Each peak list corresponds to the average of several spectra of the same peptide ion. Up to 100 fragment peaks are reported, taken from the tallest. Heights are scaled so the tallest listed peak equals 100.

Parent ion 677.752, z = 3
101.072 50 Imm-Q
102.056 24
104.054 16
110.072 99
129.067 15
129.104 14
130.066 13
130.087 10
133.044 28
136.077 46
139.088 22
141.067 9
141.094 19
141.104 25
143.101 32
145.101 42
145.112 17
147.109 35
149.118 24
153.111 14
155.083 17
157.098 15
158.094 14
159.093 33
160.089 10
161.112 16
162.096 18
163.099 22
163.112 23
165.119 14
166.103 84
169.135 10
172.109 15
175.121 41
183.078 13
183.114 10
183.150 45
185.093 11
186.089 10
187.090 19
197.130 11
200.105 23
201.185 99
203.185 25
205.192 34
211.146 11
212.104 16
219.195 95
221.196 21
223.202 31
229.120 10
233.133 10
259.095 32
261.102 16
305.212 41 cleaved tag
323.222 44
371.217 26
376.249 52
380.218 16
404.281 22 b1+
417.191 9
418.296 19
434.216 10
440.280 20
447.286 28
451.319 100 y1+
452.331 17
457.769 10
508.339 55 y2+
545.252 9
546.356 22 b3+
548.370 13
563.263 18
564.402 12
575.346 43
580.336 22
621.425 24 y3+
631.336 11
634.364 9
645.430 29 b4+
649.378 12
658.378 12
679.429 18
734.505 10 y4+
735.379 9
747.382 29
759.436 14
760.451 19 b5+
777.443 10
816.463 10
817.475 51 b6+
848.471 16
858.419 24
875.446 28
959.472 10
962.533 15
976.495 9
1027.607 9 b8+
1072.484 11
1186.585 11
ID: [+304.2054]-VAAVN[+0.9840]GPIAQALIGK[+304.2054]
Estimated confidence: strong
Other contenders: -
Calculated monoisotopic mass: 2030.2349 Da
Protein match: Enolase (eno, P0A6P9)
Location: 68-82

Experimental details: The analysed material came from Escherichia coli. These are HCD spectra.